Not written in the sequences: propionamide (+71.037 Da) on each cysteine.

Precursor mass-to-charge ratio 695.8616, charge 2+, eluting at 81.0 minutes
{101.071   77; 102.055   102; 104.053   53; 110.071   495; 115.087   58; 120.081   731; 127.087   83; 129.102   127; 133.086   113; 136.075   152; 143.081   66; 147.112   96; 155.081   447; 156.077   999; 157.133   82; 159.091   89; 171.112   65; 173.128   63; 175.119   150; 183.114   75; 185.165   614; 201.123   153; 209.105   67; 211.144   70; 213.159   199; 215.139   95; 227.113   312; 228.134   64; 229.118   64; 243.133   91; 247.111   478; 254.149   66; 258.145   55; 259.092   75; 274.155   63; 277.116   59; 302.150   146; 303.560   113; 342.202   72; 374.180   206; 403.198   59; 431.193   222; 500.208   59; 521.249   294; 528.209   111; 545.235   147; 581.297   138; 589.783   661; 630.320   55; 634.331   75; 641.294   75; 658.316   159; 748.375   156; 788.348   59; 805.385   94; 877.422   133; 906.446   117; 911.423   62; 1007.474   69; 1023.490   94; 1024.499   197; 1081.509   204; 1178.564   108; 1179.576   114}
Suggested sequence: VLPGFENIFFAH, 0.99
Modifications: none
Calculated mass: 1389.7081 Da
Precursor error: +0.4 ppm
Share of listed intensity explained: 65%
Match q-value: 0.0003
Source protein: Phospholipase B-like 1 (PLBD1, Q9GL30)
Location: 231-242
Neutral mass: 1389.709 Da
Termini: one end was not made by the enzyme
Annotation: 102.055 (E immonium); 110.071 (H immonium); 120.081 (F immonium); 127.087 (int PG-CO); 155.081 (int PG); 156.077 (y1); 185.165 (a2); 209.105 (y2-H2O); 211.144 (int LP); 213.159 (b2); 227.113 (y2); 228.134 (int NI); 277.116 (int FE); 302.150 (int PGF); 374.180 (y3); 431.193 (int PGFE); 521.249 (y4); 545.235 (int PGFEN); 589.783 (y10 2+); 634.331 (y5); 658.316 (int PGFENI); 748.375 (y6); 877.422 (y7); 1081.509 (y9); 1178.564 (y10); 1179.576 (y10 iso1)

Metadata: Taxon: Bos taurus. Experimental condition: strain: German Holstein; material: kidney cortex and medulla; medium: total mixed ration, 15% crude protein. Protease for the digest: trypsin. What were the spectra measured on? Q Exactive HF.